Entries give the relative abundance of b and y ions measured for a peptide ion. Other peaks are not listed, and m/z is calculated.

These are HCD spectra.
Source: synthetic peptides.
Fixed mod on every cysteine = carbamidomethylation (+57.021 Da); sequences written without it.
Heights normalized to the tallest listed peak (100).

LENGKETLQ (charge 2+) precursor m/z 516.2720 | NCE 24
147.076 , 57 y1;
243.134 , 67 b2;
260.160 , 7 y2;
357.177 , 6 b3;
386.695 , 2 b7 2+;
395.209 , 4 y7 2+;
443.237 , 2 b8 2+;
459.730 , 5 y8 2+;
490.251 , 2 y4;
542.293 , 2 b5;
618.346 , 3 y5;
671.336 , 2 b6;
675.367 , 16 y6;
772.384 , 16 b7;
789.410 , 100 y7;
885.468 , 37 b8;
918.453 , 16 y8

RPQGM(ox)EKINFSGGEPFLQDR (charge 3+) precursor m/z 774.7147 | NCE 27
175.119 , 21 y1;
254.161 , 21 b2;
382.220 , 11 b3;
388.208 , 32 y6 2+;
418.204 , 16 y3;
422.211 , 11 b7 2+;
478.753 , 58 b8 2+;
535.774 , 32 b9 2+;
586.277 , 11 b5;
609.308 , 42 b10 2+;
652.824 , 37 b11 2+;
681.335 , 16 b12 2+;
709.846 , 63 b13 2+;
715.319 , 26 b6;
843.414 , 21 b7;
896.428 , 5 b16 2+;
904.452 , 16 y7;
952.970 , 11 b17 2+;
956.498 , 16 b8;
961.474 , 32 y8;
1018.495 , 84 y9;
1074.513 , 16 b19 2+;
1083.518 , 11 y19 2+;
1105.527 , 100 y10;
1252.596 , 37 y11;
1304.642 , 11 b11;
1366.639 , 32 y12;
1418.685 , 11 b13

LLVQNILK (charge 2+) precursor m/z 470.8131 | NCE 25
147.113 , 5 y1;
227.175 , 39 b2;
260.197 , 3 y2;
326.244 , 3 b3;
357.729 , 8 y6 2+;
414.271 , 5 y7 2+;
487.324 , 5 y4;
568.345 , 3 b5;
615.382 , 21 y5;
681.429 , 2 b6;
714.451 , 100 y6;
827.535 , 18 y7

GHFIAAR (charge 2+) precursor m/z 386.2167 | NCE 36
175.119 , 44 y1;
195.088 , 100 b2;
246.156 , 5 y2;
317.193 , 16 y3;
342.156 , 10 b3;
357.706 , 2 y6 2+;
430.277 , 32 y4;
577.346 , 57 y5

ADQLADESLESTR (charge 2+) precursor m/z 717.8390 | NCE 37
175.119 , 18 y1;
187.071 , 39 b2;
276.167 , 6 y2;
315.130 , 75 b3;
363.199 , 32 y3;
428.214 , 12 b4;
492.241 , 18 y4;
499.251 , 2 b5;
605.325 , 15 y5;
692.357 , 44 y6;
821.400 , 52 y7;
936.427 , 69 y8;
1007.464 , 100 y9;
1120.548 , 33 y10;
1248.607 , 2 y11

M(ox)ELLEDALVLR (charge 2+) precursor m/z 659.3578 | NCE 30
175.119 , 7 y1;
277.085 , 54 b2;
288.203 , 11 y2;
387.271 , 8 y3;
390.169 , 79 b3;
464.777 , 1 y8 2+;
500.355 , 8 y4;
503.253 , 9 b4;
571.393 , 18 y5;
632.296 , 3 b5;
686.420 , 33 y6;
747.323 , 1 b6;
815.462 , 81 y7;
818.360 , 2 b7;
928.546 , 100 y8;
931.444 , 2 b8;
1041.630 , 52 y9;
1170.673 , 7 y10

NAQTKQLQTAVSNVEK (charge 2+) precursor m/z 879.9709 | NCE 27
147.113 , 15 y1;
186.087 , 13 b2;
276.155 , 33 y2;
314.146 , 46 b3;
375.224 , 18 y3;
415.194 , 38 b4;
489.267 , 21 y4;
542.791 , 13 b10 2+;
543.289 , 18 b5;
576.299 , 72 y5;
592.325 , 10 b11 2+;
671.347 , 44 b6;
672.878 , 18 y12 2+;
675.367 , 26 y6;
723.402 , 28 y13 2+;
742.397 , 36 b14 2+;
746.404 , 31 y7;
784.431 , 36 b7;
787.431 , 56 y14 2+;
806.918 , 13 b15 2+;
822.949 , 23 y15 2+;
847.452 , 67 y8;
912.490 , 31 b8;
975.511 , 69 y9;
1013.537 , 8 b9;
1084.575 , 10 b10;
1088.595 , 67 y10;
1183.643 , 33 b11;
1216.653 , 100 y11;
1344.748 , 31 y12;
1384.718 , 10 b13;
1445.796 , 36 y13;
1483.786 , 10 b14;
1612.829 , 15 b15